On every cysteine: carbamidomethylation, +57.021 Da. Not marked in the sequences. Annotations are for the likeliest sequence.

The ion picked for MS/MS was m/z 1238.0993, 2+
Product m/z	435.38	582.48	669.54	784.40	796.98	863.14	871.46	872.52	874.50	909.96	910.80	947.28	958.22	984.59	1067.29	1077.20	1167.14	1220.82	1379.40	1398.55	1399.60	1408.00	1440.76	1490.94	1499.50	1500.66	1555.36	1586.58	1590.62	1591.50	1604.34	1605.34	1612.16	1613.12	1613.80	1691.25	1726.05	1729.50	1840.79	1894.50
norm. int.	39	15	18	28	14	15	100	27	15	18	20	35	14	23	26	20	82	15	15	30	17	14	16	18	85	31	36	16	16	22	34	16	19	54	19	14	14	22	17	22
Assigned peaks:
871.46,y7
1499.50,y13
1613.12,y14
435.38,y3
1500.66,y13 13C
1398.55,y12
784.40,y6
872.52,y7 13C
984.59,y8
669.54,y5
1840.79,y16
1399.60,y12 13C
582.48,y4
1726.05,y15
Best hit: MLVYQDLLTGDELLSDSFPYR
Match confidence: firm, 99%
Other contenders: none
Modifications: none
Mass error: -8.0 ppm
Matched intensity: 46%
Measured neutral mass: 2474.184 Da

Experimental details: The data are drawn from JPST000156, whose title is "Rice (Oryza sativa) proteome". Species of origin: Oryza sativa. Shotgun proteogenomics of undifferentiated cultured rice cells to build a proteome database that maps peptides to the rice genome and finds novel gene features. Tryptic digests were analysed unfractionated or after strong cation exchange or isoelectric focusing fractionation. Tryptic digests of cultured rice cell proteins, optionally fractionated by SCX or IEF; nanoLC-MS/MS on an LTQ Orbitrap hybrid ion trap-orbitrap. Recorded for this sample: material: undifferentiated cultured cells; extract: tryptic digest; fraction: IEF fraction 1. Peptides were produced with trypsin as the protease. Measured on LTQ Orbitrap. Fragments were measured at unit resolution, so match them within 0.5 m/z.